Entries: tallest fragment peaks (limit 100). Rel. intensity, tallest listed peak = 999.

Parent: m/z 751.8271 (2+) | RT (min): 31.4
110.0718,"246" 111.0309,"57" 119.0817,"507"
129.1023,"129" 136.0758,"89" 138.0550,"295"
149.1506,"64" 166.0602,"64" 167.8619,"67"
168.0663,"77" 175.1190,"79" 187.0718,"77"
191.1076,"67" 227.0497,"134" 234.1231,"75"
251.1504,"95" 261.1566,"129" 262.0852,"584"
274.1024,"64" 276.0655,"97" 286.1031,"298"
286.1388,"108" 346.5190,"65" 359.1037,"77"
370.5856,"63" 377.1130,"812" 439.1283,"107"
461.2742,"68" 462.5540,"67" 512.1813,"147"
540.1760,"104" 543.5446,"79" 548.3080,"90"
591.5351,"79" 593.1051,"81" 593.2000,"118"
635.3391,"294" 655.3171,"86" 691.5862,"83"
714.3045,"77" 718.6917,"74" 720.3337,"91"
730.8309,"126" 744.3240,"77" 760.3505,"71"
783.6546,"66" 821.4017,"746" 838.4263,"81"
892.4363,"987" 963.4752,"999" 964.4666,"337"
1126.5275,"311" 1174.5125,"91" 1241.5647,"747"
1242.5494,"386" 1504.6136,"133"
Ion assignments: 129.1023 = y1-H2O, 136.0758 = imm(Y), 187.0718 = internal-AD, 261.1566 = y2, 262.0852 = b2, 274.1024 = internal-ADS, 276.0655 = internal-C[Carbamidomethyl]D, 359.1037 = b3-H2O, 377.1130 = b3, 439.1283 = internal-C[Carbamidomethyl]DY, 461.2742 = y4, 512.1813 = a4, 540.1760 = b4, 548.3080 = y5, 593.2000 = b5-H2O, 635.3391 = y6, 821.4017 = y8, 892.4363 = y9, 963.4752 = y10, 1126.5275 = y11, 1241.5647 = y12
Suggested sequence: TC[Carbamidomethyl]DYAAADSSSLNK (confidence 99%)
Calculated monoisotopic mass: 1501.6355 Da
Precursor error: +2.8 ppm
Matched intensity: 60%
Bond coverage: 9 of 13
Protein match: Zinc finger protein 64 (ZFP64, Q9NTW7)
Position in protein: 207-220
Protein's organism: Homo sapiens
Observed mass: 1501.640 Da
Order not fixed by the main ion series: T1-C2, A7-D8, S11-L12, N13-K14

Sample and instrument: The sample material stems from Homo sapiens. Conditions of this sample: strain: U2OS; treatment: untreated; time: 0 h; extract: His10-SUMO-2 conjugate purification (denaturing). Digested with trypsin. Fragmentation technique: HCD.